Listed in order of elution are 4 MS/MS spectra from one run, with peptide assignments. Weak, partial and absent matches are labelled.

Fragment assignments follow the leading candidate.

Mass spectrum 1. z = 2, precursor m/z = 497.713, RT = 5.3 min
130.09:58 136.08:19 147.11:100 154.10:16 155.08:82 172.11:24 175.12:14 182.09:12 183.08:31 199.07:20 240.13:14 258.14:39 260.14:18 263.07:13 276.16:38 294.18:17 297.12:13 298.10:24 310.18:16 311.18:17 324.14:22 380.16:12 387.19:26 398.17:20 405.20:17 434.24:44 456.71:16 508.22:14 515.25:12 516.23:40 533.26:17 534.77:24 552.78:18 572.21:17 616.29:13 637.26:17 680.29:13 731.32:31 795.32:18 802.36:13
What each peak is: y1-NH3 at 130.09, y1 at 147.11, a2 at 172.11, b2-H2O at 182.09, b2-NH3 at 183.08, y2-H2O at 258.14, int(DM(ox)) at 263.07, y2 at 276.16, b3-H2O at 297.12, b3-NH3 at 298.10, y3-H2O at 387.19, y6(2+) at 398.17, y3 at 405.20, y4-H2O at 515.25, y4-NH3 at 516.23, y4 at 533.26, b5-H2O at 572.21, y5-CH4SO at 616.29, y5 at 680.29, y6-CH4SO at 731.32, y6 at 795.32, y7-CH4SO at 802.36
Top candidate: QADM(ox)QEEK (secure, 99%)
Modified residues: oxidation on M4
Organism: Homo sapiens
Precursor neutral mass: 993.411 Da

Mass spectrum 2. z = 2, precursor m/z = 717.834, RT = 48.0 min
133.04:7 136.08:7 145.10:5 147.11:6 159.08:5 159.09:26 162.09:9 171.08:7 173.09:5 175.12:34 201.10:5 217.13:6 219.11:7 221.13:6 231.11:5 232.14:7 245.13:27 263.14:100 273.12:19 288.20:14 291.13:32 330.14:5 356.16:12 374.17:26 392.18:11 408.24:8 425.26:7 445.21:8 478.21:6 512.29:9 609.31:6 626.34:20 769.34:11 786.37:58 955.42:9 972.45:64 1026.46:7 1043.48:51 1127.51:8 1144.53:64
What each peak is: immonium C(cam) at 133.04, int(TA-CO) at 145.10, immonium W at 159.09, int(TA) at 173.09, y1 at 175.12, a2 at 263.14, b2-H2O at 273.12, y2 at 288.20, b2 at 291.13, b3-H2O at 374.17, b3 at 392.18, y3-NH3 at 408.24, y3 at 425.26, b4-H2O at 445.21, y7-NH3(2+) at 478.21, y4 at 512.29, y5-NH3 at 609.31, y5 at 626.34, y6-NH3 at 769.34, y6 at 786.37, y7-NH3 at 955.42, y7 at 972.45, y8-NH3 at 1026.46, y8 at 1043.48, y9-NH3 at 1127.51, y9 at 1144.53
Top candidate: (ac)-TFTAWC(cam)NSHLR (secure, 99%)
Modified residues: acetylation on the N-terminus and carbamidomethylation on C6
Precursor neutral mass: 1433.653 Da

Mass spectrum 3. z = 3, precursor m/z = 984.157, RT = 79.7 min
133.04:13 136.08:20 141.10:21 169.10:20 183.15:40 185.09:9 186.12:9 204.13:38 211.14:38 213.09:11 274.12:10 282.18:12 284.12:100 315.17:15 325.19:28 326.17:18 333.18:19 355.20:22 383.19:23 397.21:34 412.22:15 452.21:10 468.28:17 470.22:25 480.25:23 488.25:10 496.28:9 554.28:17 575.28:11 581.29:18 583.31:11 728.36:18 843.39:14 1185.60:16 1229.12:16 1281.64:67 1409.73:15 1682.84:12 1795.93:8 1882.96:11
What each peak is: immonium C(cam) at 133.04, int(PA-CO) at 141.10, int(PA) at 169.10, a2 at 183.15, int(SP) at 185.09, y2-H2O at 186.12, y2 at 204.13, b2 at 211.14, int(PD) at 213.09, int(LC(cam)) at 274.12, b3 at 282.18, int(PAD) at 284.12, y3-H2O at 315.17, int(PIN(deam)) at 326.17, y3 at 333.18, int(PADV) at 383.19, b4 at 397.21, a5 at 468.28, y8-NH3(2+) at 470.22, y4 at 480.25, b5 at 496.28, int(PDLLD) at 554.28, y5 at 581.29, b6 at 583.31, y6 at 728.36, y7 at 843.39, y11 at 1281.64, y12 at 1409.73, y14 at 1682.84, y15 at 1795.93, y16 at 1882.96
Top candidate: LPADVSPIN(deam)C(cam)SLC(cam)LKPDLLDFTFEGK (probable, 95%)
Modified residues: deamidation on N9, carbamidomethylation on C10 and carbamidomethylation on C13
Organism: Homo sapiens
Precursor neutral mass: 2949.449 Da

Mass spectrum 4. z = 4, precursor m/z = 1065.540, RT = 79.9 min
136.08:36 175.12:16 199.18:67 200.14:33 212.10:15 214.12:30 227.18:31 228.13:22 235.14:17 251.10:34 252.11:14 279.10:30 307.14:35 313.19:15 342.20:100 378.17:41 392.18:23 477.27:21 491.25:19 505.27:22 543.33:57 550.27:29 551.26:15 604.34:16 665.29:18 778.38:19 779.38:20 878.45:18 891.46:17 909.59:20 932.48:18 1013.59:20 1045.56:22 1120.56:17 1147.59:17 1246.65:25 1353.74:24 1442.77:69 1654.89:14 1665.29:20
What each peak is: immonium Y at 136.08, a2 at 199.18, int(NI-CO) at 200.14, int(VN) at 214.12, b2 at 227.18, int(NI) at 228.13, int(YS) at 251.10, int(DY) at 279.10, y2 at 307.14, int(VVN) at 313.19, b3 at 342.20, int(DYV) at 378.17, int(LDY) at 392.18, a4 at 477.27, int(LDYV) at 491.25, b4 at 505.27, y5 at 550.27, b5 at 604.34, y6 at 665.29, y7 at 778.38, y7 13C at 779.38, y8 at 891.46, y10 at 1147.59, y11 at 1246.65, y13 at 1442.77
Top candidate: LLDYVVNIADSNGNTALHYSVSHANFPVVQQLLDSGVC(cam)K at M+1 (favoured, 80%) / LLDYVVNIADSN(deam)GNTALHYSVSHANFPVVQQLLDSGVC(cam)K (outside chance, 5%) / another sequence or form (outside chance, 15%)
Organism: Homo sapiens
Precursor neutral mass: 4258.131 Da (M+1 peak)

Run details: Material from Homo sapiens was analysed. The sample: clinical group: histologically normal; time: fetal; material: gut; extract: SDS-PAGE gel protein fractionation; method: gel fractionation, LTQ Orbitrap Velos; fraction: 07. Protease: trypsin. Fragmentation: HCD.